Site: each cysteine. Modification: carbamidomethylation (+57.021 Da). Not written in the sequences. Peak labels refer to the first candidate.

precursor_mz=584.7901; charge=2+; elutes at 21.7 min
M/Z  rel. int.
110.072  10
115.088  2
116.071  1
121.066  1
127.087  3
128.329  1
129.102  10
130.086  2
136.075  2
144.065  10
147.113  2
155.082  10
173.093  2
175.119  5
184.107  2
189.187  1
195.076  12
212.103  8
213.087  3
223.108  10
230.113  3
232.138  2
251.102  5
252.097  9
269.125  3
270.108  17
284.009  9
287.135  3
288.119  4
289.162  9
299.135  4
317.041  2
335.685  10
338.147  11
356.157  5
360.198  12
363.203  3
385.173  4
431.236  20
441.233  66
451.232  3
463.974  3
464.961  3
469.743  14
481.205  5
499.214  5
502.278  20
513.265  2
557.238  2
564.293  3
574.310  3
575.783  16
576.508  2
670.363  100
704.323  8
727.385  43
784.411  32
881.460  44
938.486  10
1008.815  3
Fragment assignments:
y1+: 175.119
y2+: 232.138
y3+: 289.162
y4+: 360.198
y5+: 431.236
y6+: 502.278
y8+: 670.363
y8++: 335.685
y9+: 727.385
y10+: 784.411
y11+: 881.460
y11++: 441.233
y12+: 938.486
y12++: 469.743
y13++: 513.265
b1+: 144.065
b3+: 288.119
b4+: 385.173
b6+: 499.214
b2-H2O+: 213.087
b3-H2O+: 270.108
b6-H2O+: 481.205
a1+: 116.071
prec-H2O++: 575.783
int GP-CO: 127.087
int GP: 155.082
int GPG: 212.103
int GPGG: 269.125
int SGPG: 299.135
int PGGPAA: 451.232
Potential peptides:
- [Acetyl]-TSGPGGPAAAAGGR	near certain
Chemical formula: C47H77N17O18 | Calculated monoisotopic mass: 1167.5632 Da | Bond coverage: 12 of 13 | From protein: Protein-L-histidine N-pros-methyltransferase (METTL9, Q9H1A3) | Protein's organism: Homo sapiens | Stretches of unproven order: P7-A8

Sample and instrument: The sample derives from Homo sapiens. The data were collected using HCD fragmentation.